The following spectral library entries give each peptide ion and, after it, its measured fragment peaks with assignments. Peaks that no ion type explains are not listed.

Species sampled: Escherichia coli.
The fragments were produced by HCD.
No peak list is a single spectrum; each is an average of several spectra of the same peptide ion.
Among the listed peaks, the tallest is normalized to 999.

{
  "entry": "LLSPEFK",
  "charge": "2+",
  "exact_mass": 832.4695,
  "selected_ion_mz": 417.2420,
  "moz": [102.0554,120.0810,129.1024,130.0865,147.1129,157.0973,167.0816,173.1286,183.1130,185.0922,199.1080,199.1806,201.1235,227.1027,227.1754,260.6419,276.1708,277.1183,294.1812,296.1241,304.1596,314.1346,314.2075,374.1712,405.2134,423.2243,461.2028,502.2661,520.2767,589.2982,607.3086,702.3850,720.3928],
  "RelativeIntensity": [84,461,343,154,293,146,46,55,54,184,79,999,106,240,250,52,88,29,689,139,24,344,23,105,135,72,87,27,416,94,626,68,150],
  "ann": ["immonium E","immonium F","y1-H2O","y1-NH3","y1","internal SP-CO","internal SP-H2O","internal LS-CO","internal LS-H2O","internal SP","internal PE-CO","a2","internal LS","internal PE","b2","y4++","y2-H2O","internal EF","y2","internal SPE-H2O","y5++","internal SPE","b3","internal PEF","y3-H2O","y3","internal SPEF","y4-H2O","y4","y5-H2O","y5","y6-H2O","y6"]
}
Conf.: high

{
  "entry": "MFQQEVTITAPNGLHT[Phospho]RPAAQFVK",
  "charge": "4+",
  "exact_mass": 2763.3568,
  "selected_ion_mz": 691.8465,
  "moz": [197.1286,201.1235,212.1029,240.0980,246.1814,251.1214,257.1243,258.1088,279.1165,357.1768,386.1669,393.2495,407.1752,535.2333,539.2755,568.8196,653.8724,664.2763,702.8630,710.8957,735.3557,759.4208,763.3441,794.9392,799.8992,808.4091,843.9282,845.4635,846.3804,864.3911,894.4512,902.0055,916.5370,950.9936,952.5280,999.5747,1001.5139,1136.6346],
  "RelativeIntensity": [182,202,117,202,97,659,145,123,190,95,90,110,173,139,160,94,139,347,116,139,144,999,253,233,127,778,160,478,246,214,422,114,133,76,149,126,105,119],
  "ann": ["y3++","internal VT","internal PN","internal QE-H2O","y2","a2","internal QQ","internal QE","b2","internal QEV","internal QQE","y3","b3","b4","y14+++","y10-H3PO4++","y12-H3PO4++","b5","y12++","y13-H3PO4++","a6","y14-H3PO4++","b6","y15-H3PO4++","y14-NH3++","y14++","y15++","y16-H3PO4++","b7-H2O","b7","y16++","y17-H3PO4++","y8","y17++","y18-H3PO4++","y9-H3PO4","y18++","y10-H3PO4"]
}
Conf.: high

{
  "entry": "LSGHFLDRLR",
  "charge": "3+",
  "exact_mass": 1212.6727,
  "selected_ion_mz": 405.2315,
  "moz": [86.0976,110.0724,112.0882,120.0819,173.1300,175.1204,195.0891,201.1245,222.6571,282.1217,319.5217,338.5287,367.5391,410.2487,444.3078,470.2652,478.7793,507.2893,541.7992,550.8055,802.4615],
  "RelativeIntensity": [999,152,27,93,84,174,43,46,29,43,48,42,60,75,46,38,49,177,34,491,36],
  "ann": ["immonium L/I","immonium H","immonium R-NH3","immonium F","a2","y1","internal GH","b2","y3++","internal SGH","y7+++","y8+++","y9+++","y6++","y3","y7-NH3++","y7++","y8++","y9-H2O++","y9++","y6-NH3"]
}
Conf.: high